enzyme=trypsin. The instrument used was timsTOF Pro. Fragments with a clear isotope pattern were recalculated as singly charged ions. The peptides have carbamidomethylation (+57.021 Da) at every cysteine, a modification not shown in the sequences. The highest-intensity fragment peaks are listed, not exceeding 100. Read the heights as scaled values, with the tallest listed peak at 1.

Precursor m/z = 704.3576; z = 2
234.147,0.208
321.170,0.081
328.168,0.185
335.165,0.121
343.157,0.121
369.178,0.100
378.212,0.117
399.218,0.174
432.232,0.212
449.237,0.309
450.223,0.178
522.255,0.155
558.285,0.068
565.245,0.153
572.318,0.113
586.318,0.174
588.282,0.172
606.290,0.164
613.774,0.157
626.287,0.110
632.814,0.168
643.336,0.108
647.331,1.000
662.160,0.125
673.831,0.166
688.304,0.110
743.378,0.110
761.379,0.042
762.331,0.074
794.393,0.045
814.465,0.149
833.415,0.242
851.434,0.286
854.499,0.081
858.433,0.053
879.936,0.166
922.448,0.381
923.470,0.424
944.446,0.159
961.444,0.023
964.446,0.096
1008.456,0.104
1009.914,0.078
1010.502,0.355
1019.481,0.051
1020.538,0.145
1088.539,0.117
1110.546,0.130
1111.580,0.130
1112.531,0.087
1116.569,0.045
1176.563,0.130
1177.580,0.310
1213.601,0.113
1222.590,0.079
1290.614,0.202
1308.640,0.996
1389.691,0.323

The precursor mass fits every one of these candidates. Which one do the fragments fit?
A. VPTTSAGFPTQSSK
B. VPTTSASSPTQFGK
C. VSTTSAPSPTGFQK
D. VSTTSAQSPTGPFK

Candidate A: VPTTSAGFPTQSSK. Looking at matched b and y ions, we get 12 for A, 6 for B, 1 for C and 1 for D.

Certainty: high
Explained peaks:
234.147 → y2
449.237 → y4
647.331 → y6
794.393 → y7
851.434 → y8
922.448 → y9
1110.546 → y11
606.290 → y12++
1308.640 → y13
399.218 → b4
761.379 → b8
858.433 → b9
833.415 → y8-H2O
1290.614 → y13-H2O
743.378 → b8-H2O